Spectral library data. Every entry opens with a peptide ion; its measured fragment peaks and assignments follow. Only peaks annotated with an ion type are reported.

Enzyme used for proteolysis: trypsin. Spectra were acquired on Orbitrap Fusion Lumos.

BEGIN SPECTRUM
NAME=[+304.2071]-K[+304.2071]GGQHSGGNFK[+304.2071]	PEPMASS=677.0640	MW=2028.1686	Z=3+
305.214 20 (cleaved tag)
451.321 57 (y1+)
490.312 35 (b4++)
525.785 26 (y7++)
558.843 83 (b5++)
598.387 28 (y2+)
602.359 64 (b6++)
630.872 18 (b7++)
671.061 58 (precursor-H2O+++)
716.400 50 (b9++)
737.518 14 (b1+)
769.453 25 (y4+)
789.934 25 (b10++)
826.473 80 (y5+)
913.506 100 (y6+)
1050.568 36 (y7+)
1116.680 14 (b5+)
1292.672 26 (y10+)
END SPECTRUM
Certainty: almost certain